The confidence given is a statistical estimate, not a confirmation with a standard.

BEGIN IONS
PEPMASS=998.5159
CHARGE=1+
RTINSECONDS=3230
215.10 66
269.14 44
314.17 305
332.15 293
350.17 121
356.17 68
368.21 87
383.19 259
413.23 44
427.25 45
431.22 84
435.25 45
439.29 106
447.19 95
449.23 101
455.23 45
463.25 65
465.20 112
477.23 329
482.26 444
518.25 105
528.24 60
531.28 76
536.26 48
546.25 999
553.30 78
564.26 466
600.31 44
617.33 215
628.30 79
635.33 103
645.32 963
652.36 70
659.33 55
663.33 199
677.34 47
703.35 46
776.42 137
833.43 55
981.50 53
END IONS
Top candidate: DVVYSVIGF (secure, 99%)
Modifications: none; Intensity explained: 65%; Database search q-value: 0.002; Order not shown by the fragments: D1-V2
Identified fragments: {"b2": 215.10, "b3": 314.17, "internal VYS-18": 332.15, "internal VYS": 350.17, "y4": 435.25, "a4": 449.23, "internal YSVI": 463.25, "b4": 477.23, "a5": 536.26, "b5-18": 546.25, "b5": 564.26, "a6": 635.33, "b6-18": 645.32, "b6": 663.33, "b7": 776.42, "b8": 833.43, "p-17": 981.50}

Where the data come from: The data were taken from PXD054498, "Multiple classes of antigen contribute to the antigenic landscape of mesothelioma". The sample was obtained from Homo sapiens. Digestion protocol: none (no protease). The spectra were recorded on Bruker Daltonics timsTOF series.